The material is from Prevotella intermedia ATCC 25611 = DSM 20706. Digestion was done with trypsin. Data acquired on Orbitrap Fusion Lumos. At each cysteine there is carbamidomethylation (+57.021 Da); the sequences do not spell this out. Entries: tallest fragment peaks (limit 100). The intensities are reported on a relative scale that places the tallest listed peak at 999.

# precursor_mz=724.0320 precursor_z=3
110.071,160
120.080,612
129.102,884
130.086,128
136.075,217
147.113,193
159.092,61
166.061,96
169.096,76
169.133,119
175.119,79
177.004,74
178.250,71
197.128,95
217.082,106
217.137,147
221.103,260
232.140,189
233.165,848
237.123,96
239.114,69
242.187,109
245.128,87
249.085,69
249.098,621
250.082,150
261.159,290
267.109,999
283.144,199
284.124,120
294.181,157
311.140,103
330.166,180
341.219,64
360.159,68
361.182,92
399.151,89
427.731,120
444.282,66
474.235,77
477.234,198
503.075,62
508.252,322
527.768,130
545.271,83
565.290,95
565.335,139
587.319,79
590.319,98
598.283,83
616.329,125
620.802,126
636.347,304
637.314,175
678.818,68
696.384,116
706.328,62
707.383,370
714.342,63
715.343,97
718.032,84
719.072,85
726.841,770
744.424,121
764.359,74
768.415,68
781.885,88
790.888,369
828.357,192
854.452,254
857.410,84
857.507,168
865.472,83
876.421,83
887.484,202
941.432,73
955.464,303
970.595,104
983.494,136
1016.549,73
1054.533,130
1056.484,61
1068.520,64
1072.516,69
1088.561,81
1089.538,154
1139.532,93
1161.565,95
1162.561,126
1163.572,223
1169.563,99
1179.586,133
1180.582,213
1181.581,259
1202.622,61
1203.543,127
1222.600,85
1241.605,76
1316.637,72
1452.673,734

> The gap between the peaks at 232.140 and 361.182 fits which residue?
The peaks are 129.042 apart, matching glutamate (E) with residue mass 129.043.

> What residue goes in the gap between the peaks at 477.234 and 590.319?
They sit 113.085 apart, and that matches leucine or isoleucine (L/I) (residue mass 113.084).

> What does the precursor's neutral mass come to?
Applying (m/z − 1.00728) × 3 yields 2169.074 Da.

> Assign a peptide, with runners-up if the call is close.
FITDIKPDADAEFAKFEGR
Conf.: 99%
Alternatives: none found

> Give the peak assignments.
imm(F) at 120.080, y1 at 175.119, y2 at 232.140, a2 at 233.165, b2 at 261.159, int(PDA) at 284.124, int(ITD) at 330.166, y3 at 361.182, int(PDAD) at 399.151, y7(2+) at 427.731, b4 at 477.234, y4 at 508.252, y9(2+) at 527.768, b5 at 590.319, y11(2+) at 620.802, y5 at 636.347, y17(3+) at 637.314, y6 at 707.383, precursor-H2O(3+) at 718.032, y13(2+) at 726.841, y14-H2O(2+) at 781.885, y14(2+) at 790.888, y7 at 854.452, y17(2+) at 955.464, y8 at 983.494, y9 at 1054.533, y10 at 1169.563, b12 at 1316.637, y13 at 1452.673